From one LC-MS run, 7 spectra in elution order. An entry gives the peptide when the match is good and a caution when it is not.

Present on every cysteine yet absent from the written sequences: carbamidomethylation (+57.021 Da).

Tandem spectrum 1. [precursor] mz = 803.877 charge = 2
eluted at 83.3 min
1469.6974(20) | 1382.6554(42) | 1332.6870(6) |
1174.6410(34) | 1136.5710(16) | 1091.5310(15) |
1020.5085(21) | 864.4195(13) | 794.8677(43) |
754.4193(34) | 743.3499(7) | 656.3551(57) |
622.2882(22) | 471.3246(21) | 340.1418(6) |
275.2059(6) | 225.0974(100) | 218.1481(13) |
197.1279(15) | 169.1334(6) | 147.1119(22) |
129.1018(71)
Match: HSYQAGVLEGSEMAK
P(correct): 99%
Chemical formula: C68H107N19O24S
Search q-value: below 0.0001
Marked peaks:
m/z 147.11: y1
m/z 218.15: y2
m/z 622.29: y6
m/z 864.42: y8
m/z 1020.51: y10
m/z 1091.53: y11
m/z 1382.66: y13
m/z 1469.70: y14
m/z 225.10: b2
m/z 743.35: b7
m/z 129.10: y1-H2O
m/z 794.87: precursor-H2O 2+

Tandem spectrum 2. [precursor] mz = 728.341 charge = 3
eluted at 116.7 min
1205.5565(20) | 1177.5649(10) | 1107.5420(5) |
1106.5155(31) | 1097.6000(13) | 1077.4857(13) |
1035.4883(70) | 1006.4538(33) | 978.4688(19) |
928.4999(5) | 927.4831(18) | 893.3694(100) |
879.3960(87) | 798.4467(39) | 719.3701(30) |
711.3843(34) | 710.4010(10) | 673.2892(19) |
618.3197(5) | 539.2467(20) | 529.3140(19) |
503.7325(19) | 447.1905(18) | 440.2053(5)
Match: RANDTDYGLAAGVCTNDITR
P(correct): 90%
Chemical formula: C88H143N29O34S
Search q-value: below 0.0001
Marked peaks:
m/z 618.32: y5
m/z 719.37: y6
m/z 879.40: y7
m/z 440.21: y7 2+
m/z 978.47: y8
m/z 1035.49: y9
m/z 1106.52: y10
m/z 1177.56: y11
m/z 673.29: b6
m/z 893.37: b8
m/z 447.19: b8 2+
m/z 1006.45: b9
m/z 503.73: b9 2+
m/z 1077.49: b10
m/z 539.25: b10 2+
m/z 1205.56: b12

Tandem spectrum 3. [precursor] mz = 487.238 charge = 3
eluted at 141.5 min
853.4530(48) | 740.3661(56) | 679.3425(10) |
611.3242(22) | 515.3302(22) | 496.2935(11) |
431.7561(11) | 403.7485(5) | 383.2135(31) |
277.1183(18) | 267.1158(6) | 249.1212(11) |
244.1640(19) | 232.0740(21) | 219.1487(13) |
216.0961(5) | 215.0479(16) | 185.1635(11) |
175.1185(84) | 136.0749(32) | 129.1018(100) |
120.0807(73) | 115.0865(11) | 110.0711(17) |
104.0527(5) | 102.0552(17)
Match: ACEFVIEDIAHR
P(correct): 99%
Chemical formula: C63H98N18O20S
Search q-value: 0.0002
Marked peaks:
m/z 175.12: y1
m/z 383.21: y3
m/z 496.29: y4
m/z 611.32: y5
m/z 740.37: y6
m/z 853.45: y7
m/z 232.07: b2
m/z 249.12: internal EF-CO
m/z 277.12: internal EF
m/z 102.06: immonium E
m/z 110.07: immonium H
m/z 120.08: immonium F

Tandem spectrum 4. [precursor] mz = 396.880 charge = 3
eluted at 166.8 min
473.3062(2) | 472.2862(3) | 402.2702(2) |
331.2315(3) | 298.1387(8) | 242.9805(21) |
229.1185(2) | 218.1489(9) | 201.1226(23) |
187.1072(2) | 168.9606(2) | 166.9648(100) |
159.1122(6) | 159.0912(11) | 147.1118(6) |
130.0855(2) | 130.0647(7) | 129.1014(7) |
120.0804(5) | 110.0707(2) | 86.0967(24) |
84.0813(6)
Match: DISVWDAAIAK
P(correct): 99%
Chemical formula: C54H85N13O17
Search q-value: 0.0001
Marked peaks:
m/z 147.11: y1
m/z 218.15: y2
m/z 331.23: y3
m/z 402.27: y4
m/z 473.31: y5
m/z 229.12: b2
m/z 129.10: y1-H2O
m/z 130.09: y1-NH3
m/z 298.14: b3-H2O
m/z 201.12: a2
m/z 84.08: immonium K-NH3
m/z 86.10: immonium L/I
m/z 159.09: immonium W

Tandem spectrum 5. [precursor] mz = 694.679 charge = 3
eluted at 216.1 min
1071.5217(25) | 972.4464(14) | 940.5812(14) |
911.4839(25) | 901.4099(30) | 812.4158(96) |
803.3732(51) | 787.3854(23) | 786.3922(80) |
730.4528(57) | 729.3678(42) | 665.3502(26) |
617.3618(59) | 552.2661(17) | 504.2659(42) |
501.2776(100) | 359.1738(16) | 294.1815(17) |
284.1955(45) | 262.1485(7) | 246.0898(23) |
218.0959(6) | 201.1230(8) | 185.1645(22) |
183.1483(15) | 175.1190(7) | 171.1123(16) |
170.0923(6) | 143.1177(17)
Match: GLLVEDQGAQCVFLEEFK
P(correct): 90%
Chemical formula: C93H144N22O30S
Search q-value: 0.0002
Marked peaks:
m/z 294.18: y2
m/z 552.27: y4
m/z 665.35: y5
m/z 911.48: y7
m/z 1071.52: y8
m/z 171.11: b2
m/z 284.20: b3
m/z 812.42: b8
m/z 143.12: a2
Apparently also in the isolation window: NMITGAAQMDGAILVCSAADGPMPQTR, charge 4, m/z 694.83; its peaks: y1 175.12, b2 246.09, b3 359.17, y4 501.28, y6 729.37, y7 786.39

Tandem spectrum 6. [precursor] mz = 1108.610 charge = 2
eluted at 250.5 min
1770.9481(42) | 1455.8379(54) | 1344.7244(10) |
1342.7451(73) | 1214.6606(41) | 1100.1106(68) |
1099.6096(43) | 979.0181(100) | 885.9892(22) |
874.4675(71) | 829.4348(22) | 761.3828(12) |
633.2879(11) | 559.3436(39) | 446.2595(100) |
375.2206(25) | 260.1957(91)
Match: IGFEADKLKENVEALIADLK
P(correct): 90%
Chemical formula: C100H166N24O32
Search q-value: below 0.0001
Marked peaks:
m/z 260.20: y2
m/z 375.22: y3
m/z 446.26: y4
m/z 559.34: y5
m/z 1214.66: y11
m/z 1342.75: y12
m/z 1455.84: y13
m/z 633.29: b6
m/z 761.38: b7
m/z 874.47: b8
m/z 1344.72: b12
m/z 829.43: b15 2+
m/z 1770.95: b16
m/z 885.99: b16 2+
m/z 979.02: b18 2+
m/z 1099.61: precursor-H2O 2+
m/z 1100.11: precursor-NH3 2+

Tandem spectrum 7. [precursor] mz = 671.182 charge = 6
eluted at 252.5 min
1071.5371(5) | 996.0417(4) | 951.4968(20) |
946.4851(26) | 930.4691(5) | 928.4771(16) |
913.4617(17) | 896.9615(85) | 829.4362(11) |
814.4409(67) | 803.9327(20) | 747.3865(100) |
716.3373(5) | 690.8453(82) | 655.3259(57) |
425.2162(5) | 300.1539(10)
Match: LSMAGLEVDSVTPAAGQFSGIVVGEILATEQHPDADKLR
P(correct): 60%
Lower-ranked matches: anything else - 40%
Marked peaks:
m/z 814.44: y7
m/z 951.50: y8
m/z 655.33: y11 2+
m/z 690.85: y12 2+
m/z 747.39: y13 2+
m/z 803.93: y14 2+
m/z 896.96: y16 2+
m/z 300.15: internal GLE
m/z 425.22: internal PAAGQ

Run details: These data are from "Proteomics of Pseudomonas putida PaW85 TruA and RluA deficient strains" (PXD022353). Sample organism: Pseudomonas putida KT2440. Experimental condition: strain: PaW85 (KT2440 isogenic); material: whole cells; genotype: rluA deletion; medium: M9 glucose + casamino acids; time: mid-log phase. Digestion protease: trypsin. Run on LTQ Orbitrap XL.